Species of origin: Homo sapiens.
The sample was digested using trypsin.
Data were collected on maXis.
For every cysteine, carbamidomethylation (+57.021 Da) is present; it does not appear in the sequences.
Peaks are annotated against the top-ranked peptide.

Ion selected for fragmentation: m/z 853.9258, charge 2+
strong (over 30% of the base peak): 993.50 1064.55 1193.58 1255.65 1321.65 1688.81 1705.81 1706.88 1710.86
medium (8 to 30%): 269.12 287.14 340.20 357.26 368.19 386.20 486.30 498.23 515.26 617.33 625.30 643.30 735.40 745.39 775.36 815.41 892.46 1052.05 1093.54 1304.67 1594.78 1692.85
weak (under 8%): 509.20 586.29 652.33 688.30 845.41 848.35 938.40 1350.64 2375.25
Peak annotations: 357.26: y3 +LPK, 486.30: y4 +E, 617.33: y5 +M, 745.39: y6 +Q, 892.46: y7 +F, 993.50: y8 +T, 1064.55: y9 +A, 1193.58: y10 +E, 1321.65: y11 +Q, 287.14: b3 +ANT, 386.20: b4 +V, 643.30: b6 +QE, 269.12: b3-H2O, 368.19: b4-H2O, 625.30: b6-H2O, 845.41: p-NH3++
Call: ANTVQEATFQMELPK
Confidence in the match: almost certain, 99%
Monoisotopic mass: 1705.8345 Da | Bond coverage: 10 of 14 | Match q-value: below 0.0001 | Source protein: Inter-alpha-trypsin inhibitor heavy chain H4 (ITIH4, Q14624) | Organism: Homo sapiens | Order taken from the database: A1-T3, L13-K15